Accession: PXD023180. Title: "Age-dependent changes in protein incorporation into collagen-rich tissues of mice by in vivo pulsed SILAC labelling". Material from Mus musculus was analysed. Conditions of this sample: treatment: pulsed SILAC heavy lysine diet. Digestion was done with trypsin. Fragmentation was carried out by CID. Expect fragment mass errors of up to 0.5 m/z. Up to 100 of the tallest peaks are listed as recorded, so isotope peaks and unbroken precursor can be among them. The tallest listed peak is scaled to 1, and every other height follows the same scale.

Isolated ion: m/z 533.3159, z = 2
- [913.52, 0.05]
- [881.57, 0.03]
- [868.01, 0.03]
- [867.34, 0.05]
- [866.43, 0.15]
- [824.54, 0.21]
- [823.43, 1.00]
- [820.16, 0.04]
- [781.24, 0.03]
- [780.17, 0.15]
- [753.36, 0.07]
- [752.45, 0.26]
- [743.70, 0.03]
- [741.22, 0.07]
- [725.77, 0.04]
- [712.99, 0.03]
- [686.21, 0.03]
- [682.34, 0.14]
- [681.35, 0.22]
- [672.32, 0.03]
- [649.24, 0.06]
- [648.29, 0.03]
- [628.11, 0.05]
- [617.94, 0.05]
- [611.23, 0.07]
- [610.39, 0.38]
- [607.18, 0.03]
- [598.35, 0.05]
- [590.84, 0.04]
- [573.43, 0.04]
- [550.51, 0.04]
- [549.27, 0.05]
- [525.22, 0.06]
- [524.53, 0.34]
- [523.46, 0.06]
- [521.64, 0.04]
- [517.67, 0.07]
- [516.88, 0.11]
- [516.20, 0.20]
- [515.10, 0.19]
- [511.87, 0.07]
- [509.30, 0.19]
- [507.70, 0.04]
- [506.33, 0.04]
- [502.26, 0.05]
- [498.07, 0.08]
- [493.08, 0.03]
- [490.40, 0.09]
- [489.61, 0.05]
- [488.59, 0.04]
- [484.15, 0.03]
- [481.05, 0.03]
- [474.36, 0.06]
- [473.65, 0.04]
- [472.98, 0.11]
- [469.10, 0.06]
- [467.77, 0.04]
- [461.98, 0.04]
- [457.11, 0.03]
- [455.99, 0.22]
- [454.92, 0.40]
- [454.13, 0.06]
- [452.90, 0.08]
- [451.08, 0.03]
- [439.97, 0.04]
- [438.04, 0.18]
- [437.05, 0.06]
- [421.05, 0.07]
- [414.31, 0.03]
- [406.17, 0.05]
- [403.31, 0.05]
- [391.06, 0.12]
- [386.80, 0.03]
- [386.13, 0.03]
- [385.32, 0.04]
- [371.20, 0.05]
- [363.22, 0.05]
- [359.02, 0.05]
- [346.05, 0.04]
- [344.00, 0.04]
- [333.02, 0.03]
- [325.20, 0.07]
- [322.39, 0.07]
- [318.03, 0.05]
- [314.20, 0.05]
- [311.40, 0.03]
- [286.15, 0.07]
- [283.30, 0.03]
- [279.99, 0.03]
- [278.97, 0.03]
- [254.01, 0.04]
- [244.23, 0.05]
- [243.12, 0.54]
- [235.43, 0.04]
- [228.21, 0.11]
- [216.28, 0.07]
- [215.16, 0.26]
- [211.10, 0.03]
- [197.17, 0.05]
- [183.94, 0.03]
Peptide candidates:
* LEAAATALATK[Label:13C(6)] (confidence 99%)
Modified residues: a heavy SILAC label on K11; Elemental formula: C40[13C]6H82N12O16; Theoretical neutral mass: 1064.6173 Da; Explained intensity: 41%; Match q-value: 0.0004; From protein: Large ribosomal subunit protein uL4 (Rpl4, Q9D8E6); Location: 354-364; Precursor neutral mass: 1064.617 Da; Stretches of unproven order: L1-E2, A7-L8, A9-T10
Annotation: 325.20 y3+, 509.30 y5+, 610.39 y6+, 681.35 y7+, 752.45 y8+, 823.43 y9+, 243.12 b2+, 314.20 b3+, 913.52 b10+, 215.16 a2+, 286.15 a3+, 524.53 precursor-H2O++, 611.23 y6+ isotope, 753.36 y8+ isotope, 824.54 y9+ isotope